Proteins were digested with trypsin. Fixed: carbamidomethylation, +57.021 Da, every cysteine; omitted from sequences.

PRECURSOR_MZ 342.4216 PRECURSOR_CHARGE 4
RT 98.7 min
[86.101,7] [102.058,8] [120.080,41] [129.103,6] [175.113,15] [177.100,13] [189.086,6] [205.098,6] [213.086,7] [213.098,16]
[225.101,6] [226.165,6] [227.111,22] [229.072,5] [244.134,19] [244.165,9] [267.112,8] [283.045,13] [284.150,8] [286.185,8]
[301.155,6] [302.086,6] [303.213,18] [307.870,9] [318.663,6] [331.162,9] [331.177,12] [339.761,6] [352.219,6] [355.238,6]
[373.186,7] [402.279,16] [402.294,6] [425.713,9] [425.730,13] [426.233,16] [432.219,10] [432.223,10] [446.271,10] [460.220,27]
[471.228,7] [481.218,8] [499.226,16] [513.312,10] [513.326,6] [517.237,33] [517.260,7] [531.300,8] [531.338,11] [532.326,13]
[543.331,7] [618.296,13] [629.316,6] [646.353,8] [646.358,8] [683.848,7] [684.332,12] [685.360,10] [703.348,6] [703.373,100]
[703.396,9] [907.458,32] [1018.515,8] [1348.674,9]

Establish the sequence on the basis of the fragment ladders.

Since the precursor at m/z 342.4216 has charge 4+, its neutral mass is 1365.657 Da.

y ladder (C-terminus first), start = water + proton (19.018):
y1 175.113: +156.095 = R
y2 303.213: +128.100 = K
y3 402.279: +99.066 = V
y4 531.338: +129.059 = E
y5 646.353: +115.015 = D
y6 703.373: +57.020 = G
y8 907.458: +204.085 = a mass that would fit F + G
From: last y ion; to: whole peptide (MH+); difference: 459.21 = a gap that this step does not resolve

For the b series, read from the N-terminus and start from a proton (1.007):
b2 244.134: +243.127 = a mass that would fit D + K, or R + S
b3 331.177: +87.043 = S
b4 460.220: +129.043 = E
b5 517.237: +57.017 = G

Given the precursor mass, the b ion at 517.237 and the y ion at 703.373 break bonds that are 147.06 apart: F

Sequence with mass gaps: [243.127]SEGFGDEVKR.

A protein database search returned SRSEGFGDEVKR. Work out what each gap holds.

243.127 Da is SR, whose residues add up to 243.133.
Its calculated mass is 1365.664 Da, and the precursor gives 1365.657.

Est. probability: 99%
Peaks accounted for:
y1: 175.113
y2: 303.213
y3: 402.279
y4: 531.338
y5: 646.353
y6: 703.373
y7^2: 425.730
y7^3: 284.150
y8: 907.458
b2: 244.134
b3: 331.177
b4: 460.220
b5: 517.237
y2-17: 286.185
y4-18: 513.312
y5-17: 629.316
y6-18: 685.360
y9-18: 1018.515
b2-17: 227.111
b5-18: 499.226
a4: 432.219
parent^2: 683.848
internal-GF-28: 177.100
internal-GF: 205.098
internal-RSE: 373.186
immonium E: 102.058
immonium F: 120.080